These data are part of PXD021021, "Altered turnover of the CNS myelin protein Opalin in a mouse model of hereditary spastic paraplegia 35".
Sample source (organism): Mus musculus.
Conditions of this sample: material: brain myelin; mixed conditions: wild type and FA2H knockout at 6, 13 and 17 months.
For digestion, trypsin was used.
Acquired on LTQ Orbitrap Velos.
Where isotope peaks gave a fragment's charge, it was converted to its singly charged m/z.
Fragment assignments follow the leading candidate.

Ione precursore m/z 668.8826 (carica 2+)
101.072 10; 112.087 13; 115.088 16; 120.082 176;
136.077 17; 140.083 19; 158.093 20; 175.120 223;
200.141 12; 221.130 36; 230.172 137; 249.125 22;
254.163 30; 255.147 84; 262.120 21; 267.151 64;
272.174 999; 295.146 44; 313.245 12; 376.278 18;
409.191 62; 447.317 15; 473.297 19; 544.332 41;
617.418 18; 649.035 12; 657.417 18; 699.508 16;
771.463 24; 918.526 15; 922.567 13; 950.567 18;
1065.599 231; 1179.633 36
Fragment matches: 112.087 -> R-NH3 immonium, 120.082 -> F immonium, 158.093 -> y1-NH3+, 175.120 -> y1+, 230.172 -> tag ion, 254.163 -> y2-H2O+, 255.147 -> y2-NH3+, 262.120 -> internal FN, 267.151 -> a2+, 272.174 -> y2+, 295.146 -> b2+, 409.191 -> b3+, 473.297 -> internal K[+229.1629]D, 544.332 -> internal AK[+229.1629]D, 657.417 -> internal IAK[+229.1629]D, 950.567 -> b6+, 1065.599 -> b7+
Ranked matches:
1. FFNIAK[+229.1629]DPR: 0.98
Modifications: a TMT 6/10/11-plex tag on K6; Elemental formula: C60[13C]4H98N15[15N]O15; Calculated mass: 1335.7502 Da; Explained intensity: 88%; Bond coverage: 5 of 8; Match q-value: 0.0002; Measured neutral mass: 1335.751 Da